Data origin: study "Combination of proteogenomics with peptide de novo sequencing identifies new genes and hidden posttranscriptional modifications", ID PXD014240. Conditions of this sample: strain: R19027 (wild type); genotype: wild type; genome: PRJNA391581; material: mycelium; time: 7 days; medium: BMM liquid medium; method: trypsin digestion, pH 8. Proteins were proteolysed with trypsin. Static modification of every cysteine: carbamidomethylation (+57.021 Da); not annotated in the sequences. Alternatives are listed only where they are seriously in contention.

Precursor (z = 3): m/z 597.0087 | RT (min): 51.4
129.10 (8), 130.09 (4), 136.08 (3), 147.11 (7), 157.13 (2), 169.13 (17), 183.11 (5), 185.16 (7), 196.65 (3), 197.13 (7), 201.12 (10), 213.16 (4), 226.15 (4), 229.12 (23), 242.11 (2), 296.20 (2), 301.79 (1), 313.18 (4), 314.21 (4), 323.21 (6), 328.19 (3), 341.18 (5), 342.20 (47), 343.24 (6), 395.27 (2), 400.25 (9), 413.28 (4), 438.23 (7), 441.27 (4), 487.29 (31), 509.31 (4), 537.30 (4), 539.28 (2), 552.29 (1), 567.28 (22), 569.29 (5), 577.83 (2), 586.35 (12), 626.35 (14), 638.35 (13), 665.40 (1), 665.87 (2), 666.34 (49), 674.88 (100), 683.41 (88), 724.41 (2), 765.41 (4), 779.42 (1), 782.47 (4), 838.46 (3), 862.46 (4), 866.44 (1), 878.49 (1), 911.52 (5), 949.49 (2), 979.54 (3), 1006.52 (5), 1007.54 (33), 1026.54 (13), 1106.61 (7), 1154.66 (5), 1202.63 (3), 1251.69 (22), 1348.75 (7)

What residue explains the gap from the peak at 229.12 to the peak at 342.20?
For a gap of 113.08, the match is leucine or isoleucine (L/I), with residue mass 113.08.

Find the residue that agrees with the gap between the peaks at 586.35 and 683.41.
Here the gap is 97.06, a match for proline (P) with its residue mass of 97.05.

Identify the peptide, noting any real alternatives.
LDIVPPKDEVPVSGPVK (0.99)

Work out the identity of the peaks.
y1-H2O+: 129.10
y1-NH3+: 130.09
y1+: 147.11
int VP-CO: 169.13
int IV-CO: 185.16
int VP: 197.13
a2+: 201.12
int IV: 213.16
int PK: 226.15
b2+: 229.12
int SGP: 242.11
int VPV: 296.20
a3+: 314.21
int PPK: 323.21
int DIV: 328.19
int PKD: 341.18
b3+: 342.20
y3+: 343.24
y4+: 400.25
a4+: 413.28
int PPKD: 438.23
b4+: 441.27
y5+: 487.29
int PVSGPV: 537.30
int PPKDE: 567.28
int PKDEV: 569.29
y11++: 577.83
y6+: 586.35
y12++: 626.35
y7-H2O+: 665.40
y13-H2O++: 665.87
int PPKDEV: 666.34
y13++: 674.88
y7+: 683.41
y14++: 724.41
y8+: 782.47
y16++: 838.46
b8+: 878.49
y9+: 911.52
b9+: 1007.54
y10+: 1026.54
b10+: 1106.61
y11+: 1154.66
y12+: 1251.69
y13+: 1348.75

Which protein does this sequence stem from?
Uncharacterized protein (SMACR_09166, A0A8S8ZWZ9), residues 539 to 555.

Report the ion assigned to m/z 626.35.
The ion y12++ gives the peak at m/z 626.35; it corresponds to the last 12 residues (PKDEVPVSGPVK), charge 2+.